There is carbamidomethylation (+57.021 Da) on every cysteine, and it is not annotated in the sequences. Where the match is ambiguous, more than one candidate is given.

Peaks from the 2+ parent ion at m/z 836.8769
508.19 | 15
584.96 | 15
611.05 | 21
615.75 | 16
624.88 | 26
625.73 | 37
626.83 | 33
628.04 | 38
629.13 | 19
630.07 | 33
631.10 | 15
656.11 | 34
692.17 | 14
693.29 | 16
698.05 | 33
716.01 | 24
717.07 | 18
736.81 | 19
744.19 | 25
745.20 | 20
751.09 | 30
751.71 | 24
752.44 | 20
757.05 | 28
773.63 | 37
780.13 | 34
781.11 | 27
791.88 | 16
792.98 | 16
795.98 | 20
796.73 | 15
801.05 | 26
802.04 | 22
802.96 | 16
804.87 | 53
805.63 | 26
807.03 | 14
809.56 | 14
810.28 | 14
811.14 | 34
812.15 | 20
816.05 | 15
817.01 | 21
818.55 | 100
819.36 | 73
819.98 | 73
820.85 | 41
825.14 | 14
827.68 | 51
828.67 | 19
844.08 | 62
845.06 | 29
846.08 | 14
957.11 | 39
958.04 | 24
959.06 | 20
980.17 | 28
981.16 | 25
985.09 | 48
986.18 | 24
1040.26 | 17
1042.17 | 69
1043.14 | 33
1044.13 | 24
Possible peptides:
* EASEEGLISTSQM(ox)M(ox)K (strong)
Molecular formula: C66H113N17O29S2
Precursor mass error: +3.6 ppm
Matched intensity: 18%
Bonds covered: 6 of 14
Precursor neutral mass: 1671.739 Da
Residues whose order the peaks leave open: E1-A2, E4-L7, S11-K15
Labelled peaks: 656.11 y5, 757.05 y6, 844.08 y7, 957.11 y8, 693.29 y12²⁺, 736.81 y13²⁺, 716.01 b7, 584.96 b6-H2O, 827.68 precursor-H2O²⁺, 845.06 y7 13C, 958.04 y8 13C

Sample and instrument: enzyme=trypsin. MS2 fragmentation method: CID. Fragments were measured at unit resolution, so match them within 0.5 m/z.